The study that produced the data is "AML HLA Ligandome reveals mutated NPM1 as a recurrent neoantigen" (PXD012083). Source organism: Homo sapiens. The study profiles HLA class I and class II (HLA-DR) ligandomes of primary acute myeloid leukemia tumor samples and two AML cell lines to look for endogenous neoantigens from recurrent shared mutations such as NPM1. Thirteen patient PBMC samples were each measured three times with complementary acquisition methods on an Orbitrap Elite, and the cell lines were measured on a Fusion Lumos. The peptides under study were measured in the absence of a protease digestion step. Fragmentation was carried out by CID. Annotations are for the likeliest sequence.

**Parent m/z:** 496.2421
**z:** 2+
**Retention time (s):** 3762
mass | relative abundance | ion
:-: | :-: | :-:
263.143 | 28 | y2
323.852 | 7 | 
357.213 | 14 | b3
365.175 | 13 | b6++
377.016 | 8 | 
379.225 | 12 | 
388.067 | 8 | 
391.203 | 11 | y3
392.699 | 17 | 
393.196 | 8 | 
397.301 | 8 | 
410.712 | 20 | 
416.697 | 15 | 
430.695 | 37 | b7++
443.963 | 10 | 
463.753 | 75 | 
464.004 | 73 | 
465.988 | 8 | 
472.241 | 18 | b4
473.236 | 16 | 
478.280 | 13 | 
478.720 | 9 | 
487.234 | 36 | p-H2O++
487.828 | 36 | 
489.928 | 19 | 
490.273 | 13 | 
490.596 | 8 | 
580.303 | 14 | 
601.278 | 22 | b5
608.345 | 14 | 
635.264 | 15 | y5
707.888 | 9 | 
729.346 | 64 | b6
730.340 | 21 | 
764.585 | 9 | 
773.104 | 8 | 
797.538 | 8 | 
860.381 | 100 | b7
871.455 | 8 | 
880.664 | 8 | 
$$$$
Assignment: KEVDEQML
How sure: probable
Other candidates: none in contention
Mods: none
Precursor mass error: +0.5 ppm
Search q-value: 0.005
Order taken from the database: K1-V3